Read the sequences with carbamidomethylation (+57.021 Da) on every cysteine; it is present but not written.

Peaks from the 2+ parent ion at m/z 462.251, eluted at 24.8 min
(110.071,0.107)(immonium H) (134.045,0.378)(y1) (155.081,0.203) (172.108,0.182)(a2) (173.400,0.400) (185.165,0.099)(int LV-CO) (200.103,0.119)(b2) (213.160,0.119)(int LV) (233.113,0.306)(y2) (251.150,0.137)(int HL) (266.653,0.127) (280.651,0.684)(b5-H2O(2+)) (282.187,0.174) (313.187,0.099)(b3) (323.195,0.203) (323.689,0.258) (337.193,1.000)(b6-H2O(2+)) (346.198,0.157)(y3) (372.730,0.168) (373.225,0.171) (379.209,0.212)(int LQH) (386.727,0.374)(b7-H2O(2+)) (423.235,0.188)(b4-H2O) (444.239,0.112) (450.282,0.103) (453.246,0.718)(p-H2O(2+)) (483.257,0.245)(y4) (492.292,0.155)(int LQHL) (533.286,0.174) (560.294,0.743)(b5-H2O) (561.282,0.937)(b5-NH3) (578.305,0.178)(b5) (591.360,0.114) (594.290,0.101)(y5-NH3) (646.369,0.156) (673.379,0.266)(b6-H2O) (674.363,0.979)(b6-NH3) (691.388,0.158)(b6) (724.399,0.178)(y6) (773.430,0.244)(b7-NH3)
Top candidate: QALQHLVD, 0.99
PTMs: none
Molecular formula: C40H66N12O13
Monoisotopic mass: 922.4872 Da
Explained intensity: 79%
Bond coverage: 6 of 7
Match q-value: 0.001
Neutral mass: 922.487 Da
Cleavage: one end was not made by the enzyme

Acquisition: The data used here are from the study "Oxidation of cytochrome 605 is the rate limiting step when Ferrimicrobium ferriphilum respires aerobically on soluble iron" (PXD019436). The specimen is from Ferrimicrobium acidiphilum DSM 19497. Sample conditions: run type: fraction series; strain: DSM 19497; material: cells; fraction: basic reverse phase fraction 05. Digestion was done with trypsin. MS2 spectra: HCD, acquired on Orbitrap Fusion.